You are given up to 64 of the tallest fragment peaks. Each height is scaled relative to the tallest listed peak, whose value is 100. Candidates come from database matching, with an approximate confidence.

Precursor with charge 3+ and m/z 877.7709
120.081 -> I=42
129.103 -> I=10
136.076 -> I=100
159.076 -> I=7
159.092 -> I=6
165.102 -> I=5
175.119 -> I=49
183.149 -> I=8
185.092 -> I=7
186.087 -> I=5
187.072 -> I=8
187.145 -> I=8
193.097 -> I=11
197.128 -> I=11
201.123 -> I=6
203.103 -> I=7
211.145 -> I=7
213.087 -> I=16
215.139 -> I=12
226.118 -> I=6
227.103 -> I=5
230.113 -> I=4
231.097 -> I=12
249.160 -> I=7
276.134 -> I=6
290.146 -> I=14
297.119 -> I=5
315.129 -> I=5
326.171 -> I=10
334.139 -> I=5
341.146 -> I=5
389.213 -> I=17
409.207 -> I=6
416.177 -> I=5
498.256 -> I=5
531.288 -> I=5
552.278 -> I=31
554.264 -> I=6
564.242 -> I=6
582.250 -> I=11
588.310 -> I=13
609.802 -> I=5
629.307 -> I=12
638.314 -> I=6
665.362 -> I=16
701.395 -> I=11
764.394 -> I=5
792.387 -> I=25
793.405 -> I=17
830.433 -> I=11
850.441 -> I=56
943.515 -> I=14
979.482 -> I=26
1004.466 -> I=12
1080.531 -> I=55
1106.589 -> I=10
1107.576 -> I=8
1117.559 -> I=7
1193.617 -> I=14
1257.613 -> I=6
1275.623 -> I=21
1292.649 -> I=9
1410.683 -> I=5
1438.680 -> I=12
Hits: {"DDITHPIPDLTGYITEGQIYVDR": "99%"}
PTMs: none | Calculated mass: 2630.2864 Da | Error: +1.7 ppm | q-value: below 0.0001 | From protein: V-type proton ATPase subunit B, brain isoform (Atp6v1b2, P62814) | Precursor neutral mass: 2630.291 Da | Cleavage: one end was not made by the enzyme | Stretches of unproven order: D1-H5, P6-I7, P8-D9, G17-Q18
Peak labels:
  136.076 Imm-Y
  850.441 y7
  1080.531 y9
  175.119 y1
  552.278 y4
  979.482 y8
  792.387 b7
  1275.623 b12
  389.213 y3
  665.362 y5
  213.087 internal PD
  1193.617 y10
  290.146 y2
  588.310 y10-H2O++
  1438.680 b13
  215.139 internal IT
  231.097 internal TE
  629.307 b12-H2O++
  1004.466 b9
  197.128 internal IT-H2O
  582.250 b5
  326.171 internal IPD
  183.149 internal PI-CO
  187.145 internal IT-CO
  187.072 internal EG
  185.092 internal PD-CO
  159.076 internal TG
  1117.559 b10
  203.103 internal TE-CO
  211.145 internal PI
  564.242 b5-H2O
  638.314 b12++
  1257.613 b12-H2O
  297.119 internal EGQ-H2O
  186.087 internal GQ
  315.129 internal EGQ
  609.802 b11++
  764.394 a7
  1410.683 a13
  416.177 internal TEGQ

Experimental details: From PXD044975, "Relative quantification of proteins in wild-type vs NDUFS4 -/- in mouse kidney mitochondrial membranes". Sample source (organism): Mus musculus. Kidney mitochondrial membranes (20 µg) digested with trypsin in 0.5% deoxycholate for 48 h; deoxycholate removed by ethyl acetate extraction; nano C18 reverse-phase LC, 84 min gradient; Q Exactive Plus, HCD top-10 DDA, label-free. Recorded for this sample: material: kidney mitochondrial membranes; genotype: wild type; health: healthy; time: age 4-5 weeks. Proteolytic enzyme: trypsin. Spectra were acquired by HCD fragmentation.